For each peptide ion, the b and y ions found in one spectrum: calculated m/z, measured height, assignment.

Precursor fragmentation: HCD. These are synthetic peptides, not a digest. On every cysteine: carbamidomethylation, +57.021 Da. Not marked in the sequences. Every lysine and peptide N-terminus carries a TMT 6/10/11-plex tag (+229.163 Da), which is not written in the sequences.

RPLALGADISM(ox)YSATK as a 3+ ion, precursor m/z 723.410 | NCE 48
298.708 [0.03] (b(3)++) | 334.226 [0.06] (b(4)++) | 376.276 [0.45] (y(1)+) | 386.271 [0.18] (b(1)+) | 390.768 [0.05] (b(5)++) | 419.279 [0.15] (b(6)++) | 454.798 [0.08] (b(7)++) | 477.323 [0.25] (y(2)+)
512.311 [1.00] (b(8)++) | 548.361 [0.18] (y(3)+) | 568.853 [0.04] (b(9)++) | 596.408 [0.02] (b(3)+) | 612.369 [0.04] (b(10)++) | 635.393 [0.19] (y(4)+) | 667.445 [0.04] (b(4)+) | 798.456 [0.06] (y(5)+)
837.551 [0.04] (b(6)+) | 908.588 [0.01] (b(7)+) | 1023.615 [0.22] (b(8)+)

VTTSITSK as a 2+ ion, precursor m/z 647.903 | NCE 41
329.239 [1.00] (b(1)+) | 376.276 [0.74] (y(1)+) | 430.286 [0.51] (b(2)+) | 463.308 [0.61] (y(2)+) | 531.334 [0.21] (b(3)+) | 564.355 [0.78] (y(3)+) | 618.366 [0.81] (b(4)+) | 731.450 [0.20] (b(5)+)
764.472 [0.24] (y(5)+) | 832.498 [0.17] (b(6)+) | 865.519 [0.57] (y(6)+) | 966.567 [0.76] (y(7)+)

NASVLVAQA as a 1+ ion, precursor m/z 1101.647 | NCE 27
289.151 [0.01] (y(3)+) | 344.213 [0.06] (b(1)+) | 415.250 [0.10] (b(2)+) | 501.303 [0.01] (y(5)+) | 502.282 [0.15] (b(3)+) | 600.372 [0.01] (y(6)+) | 601.351 [0.43] (b(4)+) | 714.435 [0.72] (b(5)+)
813.503 [1.00] (b(6)+) | 884.540 [0.58] (b(7)+) | 1012.599 [0.35] (b(8)+)

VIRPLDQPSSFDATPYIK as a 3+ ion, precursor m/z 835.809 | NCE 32
299.716 [0.02] (b(3)++) | 329.239 [0.05] (b(1)+) | 375.242 [0.21] (y(4)++) | 376.276 [0.36] (y(1)+) | 425.765 [0.03] (y(5)++) | 462.297 [0.65] (b(6)++) | 489.360 [0.22] (y(2)+) | 526.327 [0.13] (b(7)++)
574.853 [0.02] (b(8)++) | 598.424 [0.03] (b(3)+) | 618.369 [0.10] (b(9)++) | 652.423 [0.13] (y(3)+) | 661.885 [0.11] (b(10)++) | 727.890 [0.02] (y(11)++) | 735.419 [0.17] (b(11)++) | 749.476 [1.00] (y(4)+)
792.933 [0.81] (b(12)++) | 828.451 [0.43] (b(13)++) | 850.524 [0.13] (y(5)+) | 878.975 [0.63] (b(14)++) | 921.561 [0.22] (y(6)+) | 923.588 [0.16] (b(6)+) | 927.502 [0.03] (b(15)++) | 1009.033 [0.08] (b(16)++)
1036.588 [0.10] (y(7)+) | 1051.646 [0.08] (b(7)+) | 1065.575 [0.08] (b(17)++) | 1089.094 [0.05] (y(17)++) | 1183.656 [0.03] (y(8)+) | 1270.688 [0.03] (y(9)+) | 1322.763 [0.02] (b(10)+) | 1454.773 [0.03] (y(11)+)
1469.831 [0.02] (b(11)+) | 1582.831 [0.05] (y(12)+) | 1584.858 [0.05] (b(12)+) | 1655.895 [0.03] (b(13)+) | 1756.943 [0.06] (b(14)+)

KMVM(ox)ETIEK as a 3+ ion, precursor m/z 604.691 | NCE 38
294.218 [0.33] (b(1)++) | 359.738 [0.74] (b(2)++) | 376.276 [0.80] (y(1)+) | 409.272 [1.00] (b(3)++) | 482.790 [0.12] (b(4)++) | 498.268 [0.03] (y(6)++) | 505.318 [0.96] (y(2)+) | 547.311 [0.21] (b(5)++)
547.802 [0.07] (y(7)++) | 587.428 [0.19] (b(1)+) | 597.835 [0.21] (b(6)++) | 618.402 [0.56] (y(3)+) | 654.377 [0.05] (b(7)++) | 718.469 [0.11] (b(2)+) | 718.898 [0.09] (b(8)++) | 719.450 [0.47] (y(4)+)
817.537 [0.09] (b(3)+) | 848.493 [0.23] (y(5)+) | 1094.596 [0.03] (y(7)+) | 1436.789 [0.08] (b(8)+)